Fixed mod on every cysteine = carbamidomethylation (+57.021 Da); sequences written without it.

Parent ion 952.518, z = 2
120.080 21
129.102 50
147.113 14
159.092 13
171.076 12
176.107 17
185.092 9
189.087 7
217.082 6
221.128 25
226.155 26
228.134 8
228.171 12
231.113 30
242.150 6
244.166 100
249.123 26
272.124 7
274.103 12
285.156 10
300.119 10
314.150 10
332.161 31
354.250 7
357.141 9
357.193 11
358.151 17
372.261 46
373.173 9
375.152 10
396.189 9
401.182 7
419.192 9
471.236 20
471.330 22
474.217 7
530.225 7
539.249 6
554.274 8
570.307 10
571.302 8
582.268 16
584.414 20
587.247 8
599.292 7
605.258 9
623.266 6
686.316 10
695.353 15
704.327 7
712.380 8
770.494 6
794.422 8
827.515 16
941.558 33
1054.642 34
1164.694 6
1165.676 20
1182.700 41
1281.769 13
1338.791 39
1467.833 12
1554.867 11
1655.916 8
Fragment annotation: 147.113 y1 +K | 244.166 y2 +P | 372.261 y3 +K | 471.330 y4 +V | 584.414 y5 +I | 770.494 y6 +W | 827.515 y7 +G | 941.558 y8 +N | 1054.642 y9 +L | 1182.700 y10 +Q | 1281.769 y11 +V | 1338.791 y12 +G | 1467.833 y13 +E | 1554.867 y14 +S | 1655.916 y15 +T | 249.123 b2 +FT | 623.266 b6 | 129.102 y1-H2O | 226.155 y2-H2O | 354.250 y3-H2O | 1165.676 y10-NH3 | 231.113 b2-H2O | 332.161 b3-H2O | 419.192 b4-H2O | 605.258 b6-H2O | 704.327 b7-H2O | 221.128 a2 | 171.076 int. TS-H2O | 189.087 int. TS | 217.082 int. SE | 228.134 int. VQ | 228.171 int. VK | 242.150 int. QL | 274.103 int. SEG | 285.156 int. GVQ | 357.193 int. GWI | 358.151 int. NGW | 373.173 int. SEGV | 375.152 int. TSEG | 471.236 int. LNGW | 120.080 imm. F | 159.092 imm. W
Proposed sequence: FTTSEGVQLNGWIVKPK
Conf.: confident
Alternatives: n/a
Chemical formula: C88H138N22O25 | Intensity explained: 81% | Cleavages seen: 15 of 16 | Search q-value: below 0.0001

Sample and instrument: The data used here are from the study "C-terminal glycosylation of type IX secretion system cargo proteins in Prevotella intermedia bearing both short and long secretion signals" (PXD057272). Taxon: Prevotella intermedia ATCC 25611 = DSM 20706. Conditions of this sample: strain: ATCC 25611; medium: brain-heart infusion and tryptic soy broth with hemin, vitamin K and cysteine; time: 24 h growth. Protease used: trypsin. The mass spectrometer was Orbitrap Fusion Lumos.